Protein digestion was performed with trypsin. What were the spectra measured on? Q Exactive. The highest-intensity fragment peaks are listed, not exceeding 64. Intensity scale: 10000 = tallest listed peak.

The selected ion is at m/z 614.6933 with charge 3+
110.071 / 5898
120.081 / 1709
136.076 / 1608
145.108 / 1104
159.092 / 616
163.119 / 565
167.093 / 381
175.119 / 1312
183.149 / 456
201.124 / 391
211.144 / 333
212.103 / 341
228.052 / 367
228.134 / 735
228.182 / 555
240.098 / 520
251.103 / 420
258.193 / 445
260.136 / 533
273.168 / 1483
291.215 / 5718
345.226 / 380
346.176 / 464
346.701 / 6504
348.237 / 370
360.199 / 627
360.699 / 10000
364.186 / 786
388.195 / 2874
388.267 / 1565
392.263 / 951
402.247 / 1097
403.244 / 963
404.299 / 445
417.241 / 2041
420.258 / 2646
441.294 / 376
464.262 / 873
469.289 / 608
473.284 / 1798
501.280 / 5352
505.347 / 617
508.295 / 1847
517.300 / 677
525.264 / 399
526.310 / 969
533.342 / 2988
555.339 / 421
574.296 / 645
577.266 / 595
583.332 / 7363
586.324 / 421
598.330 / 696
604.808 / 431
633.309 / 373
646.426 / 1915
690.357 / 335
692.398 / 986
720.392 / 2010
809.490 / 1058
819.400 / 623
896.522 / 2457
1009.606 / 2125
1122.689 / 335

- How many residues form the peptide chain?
  Residues: 15.

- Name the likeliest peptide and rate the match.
  (+144.10)-GAPVGGHILSYLLEK(+144.10) (99%)

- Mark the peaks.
  291.215 y(1); 420.258 y(2); 533.342 y(3); 646.426 y(4); 809.490 y(5); 896.522 y(6); 1009.606 y(7); 1122.689 y(8); 273.168 b(2); 469.289 b(4); 526.310 b(5); 583.332 b(6); 720.392 b(7); 360.699 b(7)++; 417.241 b(8)++; 517.300 b(10)++; 402.247 y(2)-H2O; 508.295 b(5)-H2O; 441.294 a(4); 555.339 a(6); 692.398 a(7); 201.124 LS internal; 251.103 SY internal; 346.176 LSY-H2O internal; 364.186 LSY internal; 110.071 immonium H; 136.076 immonium Y; 145.108 cleaved tag

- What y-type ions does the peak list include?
  y1, y2, y3, y4, y5, y6, y7 and y8.